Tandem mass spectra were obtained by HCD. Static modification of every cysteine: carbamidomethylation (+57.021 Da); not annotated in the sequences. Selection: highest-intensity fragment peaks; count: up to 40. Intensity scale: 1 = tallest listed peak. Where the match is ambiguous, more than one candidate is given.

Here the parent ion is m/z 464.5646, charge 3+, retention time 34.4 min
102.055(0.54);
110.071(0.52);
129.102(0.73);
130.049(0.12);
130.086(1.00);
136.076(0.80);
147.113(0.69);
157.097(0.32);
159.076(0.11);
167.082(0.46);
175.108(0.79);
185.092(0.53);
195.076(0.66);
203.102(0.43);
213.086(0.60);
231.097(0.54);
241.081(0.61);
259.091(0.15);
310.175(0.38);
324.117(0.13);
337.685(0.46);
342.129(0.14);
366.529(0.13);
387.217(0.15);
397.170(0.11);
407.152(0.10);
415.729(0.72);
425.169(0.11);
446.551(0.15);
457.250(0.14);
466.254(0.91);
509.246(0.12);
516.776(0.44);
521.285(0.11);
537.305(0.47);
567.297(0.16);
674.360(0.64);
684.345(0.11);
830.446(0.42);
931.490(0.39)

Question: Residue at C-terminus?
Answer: K = lysine.

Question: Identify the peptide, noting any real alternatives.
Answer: EETTTGVHNLYK - high

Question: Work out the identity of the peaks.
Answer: 102.06 [a1+]; 110.07 [imm. H]; 129.10 [y1-H2O+]; 130.09 [y1-NH3+]; 136.08 [imm. Y]; 147.11 [y1+]; 157.10 [int. GV]; 159.08 [int. TG]; 175.11 [int. TT-CO]; 185.09 [int. TT-H2O]; 203.10 [int. TT]; 231.10 [a2+]; 241.08 [b2-H2O+]; 259.09 [b2+]; 310.18 [y2+]; 337.69 [y5++]; 342.13 [b3-H2O+]; 387.22 [y6++]; 415.73 [y7++]; 457.25 [y8-H2O++]; 466.25 [y8++]; 516.78 [y9++]; 537.31 [y4+]; 567.30 [y10++]; 674.36 [y5+]; 830.45 [y7+]; 931.49 [y8+]